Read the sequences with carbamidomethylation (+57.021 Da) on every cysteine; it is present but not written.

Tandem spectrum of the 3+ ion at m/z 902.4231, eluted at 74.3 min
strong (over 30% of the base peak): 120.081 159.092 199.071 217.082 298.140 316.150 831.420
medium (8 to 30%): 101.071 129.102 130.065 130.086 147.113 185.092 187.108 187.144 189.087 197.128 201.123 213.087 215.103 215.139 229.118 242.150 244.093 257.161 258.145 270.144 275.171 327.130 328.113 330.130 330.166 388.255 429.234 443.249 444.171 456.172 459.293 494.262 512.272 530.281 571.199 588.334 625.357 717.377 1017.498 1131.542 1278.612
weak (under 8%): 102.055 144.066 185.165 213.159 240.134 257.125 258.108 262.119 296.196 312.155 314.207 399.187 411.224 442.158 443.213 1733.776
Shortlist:
* DTVLTLDVDPDNEFNWNEEALQK, 99%
Theoretical neutral mass: 2704.2504 Da
Explained intensity: 93%
Cleavages seen: 15 of 22
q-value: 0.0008
Measured neutral mass: 2704.247 Da
Termini: one end was not made by the enzyme
Residues whose order the peaks leave open: D1-T2, L6-D9, P10-E13
What each peak is: 147.11: y1 | 275.17: y2 | 388.26: y3 | 459.29: y4 | 588.33: y5 | 717.38: y6 | 831.42: y7 | 1017.50: y8 | 1131.54: y9 | 1278.61: y10 | 1733.78: y14 | 217.08: b2 | 316.15: b3 | 429.23: b4 | 530.28: b5 | 129.10: y1-H2O | 130.09: y1-NH3 | 257.16: y2-H2O | 258.15: y2-NH3 | 199.07: b2-H2O | 298.14: b3-H2O | 411.22: b4-H2O | 512.27: b5-H2O | 625.36: b6-H2O | 189.09: a2 | 185.09: internal DP-CO | 185.17: internal VL-CO | 187.11: internal DV-CO | 187.14: internal LT-CO | 197.13: internal LT-H2O | 201.12: internal TV | 213.09: internal DP | 213.16: internal VL | 215.10: internal DV | 215.14: internal LT | 229.12: internal LD | 242.15: internal LQ | 244.09: internal NE | 262.12: internal FN | 296.20: internal TVL-H2O | 312.16: internal VDP | 314.21: internal TVL | 327.13: internal PDN | 328.11: internal DPD | 330.13: internal DVD | 330.17: internal TLD | 442.16: internal DPDN | 443.21: internal LDVD | 443.25: internal LTLD | 444.17: internal NEEA | 456.17: internal PDNE | 101.07: imm Q | 102.06: imm E | 120.08: imm F | 159.09: imm W

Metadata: Taxonomy: Synechococcus elongatus PCC 7942 = FACHB-805. Protease for the digest: trypsin. MS used: Q Exactive.